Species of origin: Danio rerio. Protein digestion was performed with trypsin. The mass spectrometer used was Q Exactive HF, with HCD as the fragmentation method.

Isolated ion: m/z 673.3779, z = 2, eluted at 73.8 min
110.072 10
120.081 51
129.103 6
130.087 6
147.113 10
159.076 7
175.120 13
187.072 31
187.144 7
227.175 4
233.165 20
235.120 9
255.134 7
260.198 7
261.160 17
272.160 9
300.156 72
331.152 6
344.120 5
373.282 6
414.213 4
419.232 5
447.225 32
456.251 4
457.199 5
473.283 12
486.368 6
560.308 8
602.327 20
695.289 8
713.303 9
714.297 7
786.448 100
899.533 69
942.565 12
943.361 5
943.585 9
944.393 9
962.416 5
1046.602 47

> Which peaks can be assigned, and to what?
175.120 -> y1+ +R; 473.283 -> y4+ +NAL; 602.327 -> y5+ +E; 786.448 -> y7+ +LA; 899.533 -> y8+ +I; 1046.602 -> y9+ +F; 187.072 -> b2+ +DA; 300.156 -> b3+ +L; 447.225 -> b4+ +F; 560.308 -> b5+ +I; 159.076 -> a2+; 272.160 -> a3+; 419.232 -> a4+; 227.175 -> int. IL; 233.165 -> int. LF-CO; 261.160 -> int. LF; 120.081 -> Imm-F

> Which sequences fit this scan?
- DALFILAENALR: 99%
Likely also present: HPNYNSFTINNDILLIK (3+, m/z 672.69): 147.113 -> y1+; 235.120 -> b2+; 260.198 -> y2+; 373.282 -> y3+; 486.368 -> y4+; 713.303 -> b6+; 942.565 -> y8+